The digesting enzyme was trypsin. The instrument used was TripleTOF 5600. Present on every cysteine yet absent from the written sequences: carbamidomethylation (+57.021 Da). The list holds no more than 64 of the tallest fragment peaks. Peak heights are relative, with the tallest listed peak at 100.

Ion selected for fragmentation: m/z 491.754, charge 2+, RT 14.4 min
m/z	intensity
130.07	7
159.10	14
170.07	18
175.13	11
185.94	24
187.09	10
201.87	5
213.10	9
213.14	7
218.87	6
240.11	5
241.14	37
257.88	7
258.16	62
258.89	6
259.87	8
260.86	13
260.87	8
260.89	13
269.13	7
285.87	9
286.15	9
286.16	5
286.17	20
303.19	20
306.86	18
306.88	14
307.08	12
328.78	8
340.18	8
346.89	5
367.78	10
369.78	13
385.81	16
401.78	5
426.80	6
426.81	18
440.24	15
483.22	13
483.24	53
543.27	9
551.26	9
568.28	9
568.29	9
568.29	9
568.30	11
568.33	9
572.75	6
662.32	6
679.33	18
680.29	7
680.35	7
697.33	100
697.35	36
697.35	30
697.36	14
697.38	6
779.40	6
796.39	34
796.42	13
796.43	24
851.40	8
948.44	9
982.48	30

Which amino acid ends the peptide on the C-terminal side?
R, that is, arginine.

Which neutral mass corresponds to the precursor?
981.493 Da, from (m/z − 1.00728) × 2.

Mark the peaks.
y1 +R 175.13, y2 +Q 303.19, y3 +H 440.24, y4 +Q 568.29, y5 +E 697.35, y6 +V 796.42, b2 +WV 286.16, b4 +EQ 543.27, b5 +H 680.29, y2-NH3 286.15, y4-NH3 551.26, y5-H2O 679.33, y5-H2O^2+ 340.18, y6-NH3 779.40, b5-H2O 662.32, a1 159.10, a2 258.16, precursor-NH3^2+ 483.24

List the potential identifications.
WVEQHQR
Match probability: 99%

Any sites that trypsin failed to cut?
No site was missed.

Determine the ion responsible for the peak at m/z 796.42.
m/z 796.42 represents y6, namely the last 6 residues (VEQHQR), charge 1+.

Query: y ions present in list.
y1, y2, y3, y4, y5 and y6.

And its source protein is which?
TEP1-F (Mug2_1, A0A6A4VBF0), residues 783 to 789; number of other genes with the same peptide: 2.